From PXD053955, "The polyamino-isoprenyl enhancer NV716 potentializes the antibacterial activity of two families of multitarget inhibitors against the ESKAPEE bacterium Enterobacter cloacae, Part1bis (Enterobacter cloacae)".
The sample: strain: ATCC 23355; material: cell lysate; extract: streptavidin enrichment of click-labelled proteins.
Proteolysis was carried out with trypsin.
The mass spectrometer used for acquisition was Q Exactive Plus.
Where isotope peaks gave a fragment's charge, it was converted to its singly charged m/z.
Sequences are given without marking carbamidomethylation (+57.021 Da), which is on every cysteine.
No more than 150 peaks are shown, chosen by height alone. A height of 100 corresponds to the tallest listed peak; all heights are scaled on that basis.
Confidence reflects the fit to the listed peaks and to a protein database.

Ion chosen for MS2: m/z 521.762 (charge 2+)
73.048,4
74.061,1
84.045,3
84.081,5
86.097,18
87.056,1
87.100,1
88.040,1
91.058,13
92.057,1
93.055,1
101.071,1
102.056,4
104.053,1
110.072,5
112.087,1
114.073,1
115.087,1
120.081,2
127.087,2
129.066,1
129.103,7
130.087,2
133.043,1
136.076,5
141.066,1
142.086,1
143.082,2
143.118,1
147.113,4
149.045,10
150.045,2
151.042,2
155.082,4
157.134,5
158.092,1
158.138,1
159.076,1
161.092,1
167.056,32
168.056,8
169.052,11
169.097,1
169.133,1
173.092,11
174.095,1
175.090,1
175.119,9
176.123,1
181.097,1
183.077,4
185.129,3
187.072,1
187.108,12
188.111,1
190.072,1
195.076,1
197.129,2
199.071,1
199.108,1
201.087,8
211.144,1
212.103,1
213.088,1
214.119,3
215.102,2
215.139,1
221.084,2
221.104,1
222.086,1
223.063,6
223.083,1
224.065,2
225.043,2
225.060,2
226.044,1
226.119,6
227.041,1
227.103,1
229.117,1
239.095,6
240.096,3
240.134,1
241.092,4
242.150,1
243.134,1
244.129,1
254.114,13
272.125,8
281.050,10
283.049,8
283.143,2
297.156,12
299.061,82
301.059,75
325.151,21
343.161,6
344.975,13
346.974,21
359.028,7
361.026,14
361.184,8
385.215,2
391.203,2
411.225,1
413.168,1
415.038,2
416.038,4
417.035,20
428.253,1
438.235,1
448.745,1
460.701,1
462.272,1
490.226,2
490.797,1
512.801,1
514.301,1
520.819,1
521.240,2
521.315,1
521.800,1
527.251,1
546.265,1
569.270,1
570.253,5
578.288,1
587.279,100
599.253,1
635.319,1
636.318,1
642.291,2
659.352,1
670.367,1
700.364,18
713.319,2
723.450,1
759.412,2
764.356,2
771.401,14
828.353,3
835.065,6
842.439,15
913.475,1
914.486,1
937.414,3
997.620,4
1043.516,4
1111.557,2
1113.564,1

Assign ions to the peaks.
y1 +R at 175.12; y3 +GE at 361.18; y4 +E at 490.23; y5 +P at 587.28; y6 +L at 700.36; y7 +A at 771.40; y8 +A at 842.44; y9 +A at 913.48; b2 +EA at 201.09; b3 +A at 272.13; b4 +A at 343.16; y1-NH3 at 158.09; y5-H2O at 569.27; y5-NH3 at 570.25; b2-H2O at 183.08; b3-H2O at 254.11; b4-H2O at 325.15; b5-H2O at 438.24; a1 at 102.06; a2 at 173.09; a3 at 244.13; internal AAA at 214.12; internal ALPE at 411.23; internal PEGE at 413.17; Imm-E-H2O at 84.05; Imm-L/I at 86.10; Imm-R-NH3 at 112.09; Imm-L/I M+1 at 87.10; a2 M+1 at 174.10; y1 M+1 at 176.12; y9 M+1 at 914.49

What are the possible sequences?
1) EAAALPEGER, probability 0.99

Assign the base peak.
The peak at m/z 587.279 is the ion y5, which here means the last 5 residues (PEGER), charge 1+.

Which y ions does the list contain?
y1, y3, y4, y5, y6, y7, y8 and y9.

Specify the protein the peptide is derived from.
Maltose/maltodextrin transport system permease protein (TUM16652_32690, A0ABD0BWY7), residues 161 to 170 (not unique: other genes encoding it, 5).

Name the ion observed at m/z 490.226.
The ion y4 accounts for m/z 490.226: the last 4 residues (EGER), charge 1+.